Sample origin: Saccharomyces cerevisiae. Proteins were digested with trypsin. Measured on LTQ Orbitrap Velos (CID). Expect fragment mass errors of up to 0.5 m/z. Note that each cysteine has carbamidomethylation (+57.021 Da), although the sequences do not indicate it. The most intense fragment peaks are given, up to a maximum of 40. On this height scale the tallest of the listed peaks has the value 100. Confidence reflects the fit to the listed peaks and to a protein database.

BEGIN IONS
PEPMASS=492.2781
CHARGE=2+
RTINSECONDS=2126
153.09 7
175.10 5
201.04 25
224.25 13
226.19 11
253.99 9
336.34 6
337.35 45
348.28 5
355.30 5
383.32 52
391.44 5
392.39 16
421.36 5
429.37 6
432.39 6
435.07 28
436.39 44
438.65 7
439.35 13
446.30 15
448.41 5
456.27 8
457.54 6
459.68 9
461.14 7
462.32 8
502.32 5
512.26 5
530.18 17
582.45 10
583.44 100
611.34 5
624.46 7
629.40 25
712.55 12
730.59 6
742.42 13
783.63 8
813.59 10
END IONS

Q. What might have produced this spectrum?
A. EAAEFVLAK[+6.0201]
Probability correct: 99%
Competing matches: none in contention

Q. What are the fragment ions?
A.
m/z 153.09: y1
m/z 224.25: y2
m/z 337.35: y3
m/z 436.39: y4
m/z 583.44: y5
m/z 712.55: y6
m/z 783.63: y7
m/z 392.39: y7++
m/z 201.04: b2
m/z 629.40: b6-H2O
m/z 742.42: b7-H2O
m/z 383.32: b4-H2O or y7-H2O++

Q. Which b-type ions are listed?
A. b2.